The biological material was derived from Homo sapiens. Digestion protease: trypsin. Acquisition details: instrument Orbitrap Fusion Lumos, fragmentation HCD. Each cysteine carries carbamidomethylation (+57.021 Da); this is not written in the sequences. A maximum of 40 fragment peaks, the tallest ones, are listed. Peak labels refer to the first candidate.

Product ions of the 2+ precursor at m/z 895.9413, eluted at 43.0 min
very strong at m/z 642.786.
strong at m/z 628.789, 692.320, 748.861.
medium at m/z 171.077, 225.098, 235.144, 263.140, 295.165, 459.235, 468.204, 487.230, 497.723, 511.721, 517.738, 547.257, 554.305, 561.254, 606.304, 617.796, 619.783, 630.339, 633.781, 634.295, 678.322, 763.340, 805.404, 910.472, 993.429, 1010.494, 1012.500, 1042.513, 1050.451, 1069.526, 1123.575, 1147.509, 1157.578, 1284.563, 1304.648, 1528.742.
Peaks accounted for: 295.165 = y2, 1157.578 = y10, 1304.648 = y11, 1528.742 = y13, 263.140 = b2, 487.230 = b4, 634.295 = b5, 763.340 = b6, 993.429 = b8, 1050.451 = b9, 1147.509 = b10, 1284.563 = b11, 642.786 = b11++, 692.320 = b12++, 748.861 = b13++, 805.404 = b14++, 633.781 = b11-H2O++, 235.144 = a2, 459.235 = a4, 606.304 = a5, 225.098 = int SH
Sequence: YVSHFETEGPHVLLY
Est. probability: 0.99
Lower-ranked matches: none in contention
Mods: none
Chemical formula: C85H119N19O24
Monoisotopic mass: 1789.8675 Da
Mass error: +0.3 ppm
Bond coverage: 11 of 14
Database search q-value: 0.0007
Observed mass: 1789.868 Da
Termini: one end was not made by the enzyme